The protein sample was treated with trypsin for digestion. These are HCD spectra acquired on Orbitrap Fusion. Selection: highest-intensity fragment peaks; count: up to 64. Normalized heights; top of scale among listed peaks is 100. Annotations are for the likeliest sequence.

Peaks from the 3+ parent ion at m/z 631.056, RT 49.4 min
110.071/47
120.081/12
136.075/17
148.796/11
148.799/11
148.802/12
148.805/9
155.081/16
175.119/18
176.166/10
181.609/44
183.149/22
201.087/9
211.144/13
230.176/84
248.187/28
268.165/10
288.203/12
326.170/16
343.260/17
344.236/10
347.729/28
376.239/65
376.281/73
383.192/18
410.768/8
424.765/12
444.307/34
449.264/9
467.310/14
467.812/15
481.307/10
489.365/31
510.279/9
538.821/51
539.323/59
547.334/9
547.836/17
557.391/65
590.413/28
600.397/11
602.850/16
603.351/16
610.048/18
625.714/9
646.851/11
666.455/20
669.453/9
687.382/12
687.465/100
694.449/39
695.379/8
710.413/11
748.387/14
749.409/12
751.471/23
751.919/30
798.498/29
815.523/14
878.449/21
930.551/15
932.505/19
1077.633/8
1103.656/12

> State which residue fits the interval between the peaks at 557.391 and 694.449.
Subtraction gives 137.058, which matches the residue mass of histidine (H) (137.059).

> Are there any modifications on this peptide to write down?
Yes, list a TMT 6/10/11-plex tag on the N-terminus and a TMT 6/10/11-plex tag on K13.

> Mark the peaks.
- 687.465: y4
- 376.281: y1
- 557.391: b3
- 376.239: b5²⁺
- 539.323: b8²⁺ iso1
- 538.821: b8²⁺
- 110.071: immonium H
- 694.449: b4
- 444.307: b2
- 489.365: y2
- 798.498: y5-NH3
- 347.729: b4²⁺
- 590.413: y3
- 751.471: b5
- 183.149: int(PL-CO)
- 666.455: a4
- 383.192: int(GPLD)
- 343.260: b1
- 155.081: int(GP)
- 603.351: b9²⁺ iso1
- 326.170: int(PLD)
- 602.850: b9²⁺
- 930.551: y6
- 815.523: y5
- 211.144: int(PL)
- 424.765: b6²⁺
- 344.236: y4²⁺
- 268.165: int(GPL)
- 481.307: b7²⁺
- 669.453: y4-H2O

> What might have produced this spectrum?
1. (tmt)-ITLHGPLDQPTLK(tmt) - 0.99